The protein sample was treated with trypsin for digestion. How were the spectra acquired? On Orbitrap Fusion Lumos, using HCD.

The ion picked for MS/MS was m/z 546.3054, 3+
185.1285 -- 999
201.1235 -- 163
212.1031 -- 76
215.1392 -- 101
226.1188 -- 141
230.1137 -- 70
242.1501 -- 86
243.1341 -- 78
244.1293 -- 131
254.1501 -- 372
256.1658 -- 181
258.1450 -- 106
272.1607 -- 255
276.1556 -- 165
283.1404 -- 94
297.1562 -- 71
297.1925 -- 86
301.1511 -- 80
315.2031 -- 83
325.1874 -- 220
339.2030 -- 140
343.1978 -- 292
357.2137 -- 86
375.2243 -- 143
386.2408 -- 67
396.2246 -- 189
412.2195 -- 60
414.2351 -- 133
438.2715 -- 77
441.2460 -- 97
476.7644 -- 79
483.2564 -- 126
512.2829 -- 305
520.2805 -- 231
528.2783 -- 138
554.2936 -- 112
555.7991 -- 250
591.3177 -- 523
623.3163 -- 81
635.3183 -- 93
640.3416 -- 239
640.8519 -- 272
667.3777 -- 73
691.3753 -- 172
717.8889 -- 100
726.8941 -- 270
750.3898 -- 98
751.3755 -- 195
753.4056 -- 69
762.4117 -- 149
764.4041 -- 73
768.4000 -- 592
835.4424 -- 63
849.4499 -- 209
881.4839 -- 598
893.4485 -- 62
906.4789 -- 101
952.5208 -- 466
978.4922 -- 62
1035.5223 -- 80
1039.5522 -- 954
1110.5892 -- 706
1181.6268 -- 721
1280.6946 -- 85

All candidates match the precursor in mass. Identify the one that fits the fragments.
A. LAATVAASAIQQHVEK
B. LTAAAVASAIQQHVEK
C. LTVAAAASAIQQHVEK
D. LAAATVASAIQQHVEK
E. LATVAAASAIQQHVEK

A (LAATVAASAIQQHVEK).

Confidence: 99%
Matched peaks: {"185.1285": "b2", "201.1235": "TV internal", "212.1031": "AAS-H2O internal", "226.1188": "AAT-H2O internal", "230.1137": "AAS internal", "242.1501": "IQ internal", "244.1293": "AAT internal", "254.1501": "ATV-H2O internal", "256.1658": "b3", "258.1450": "y2-H2O", "272.1607": "ATV internal", "276.1556": "y2", "301.1511": "AASA internal", "339.2030": "b4-H2O", "343.1978": "AATV internal", "357.2137": "b4", "375.2243": "y3", "438.2715": "b5-H2O", "441.2460": "y7++", "476.7644": "y8++", "512.2829": "y4", "520.2805": "y9++", "555.7991": "y10++", "591.3177": "y11++", "623.3163": "y5-NH3", "640.3416": "y5", "640.8519": "y12++", "667.3777": "b8-H2O", "691.3753": "y13++", "717.8889": "y14-H2O++", "726.8941": "y14++", "750.3898": "y6-H2O", "751.3755": "y6-NH3", "753.4056": "y15-H2O++", "762.4117": "y15++", "768.4000": "y6", "881.4839": "y7", "952.5208": "y8", "1039.5522": "y9", "1110.5892": "y10", "1181.6268": "y11", "1280.6946": "y12"}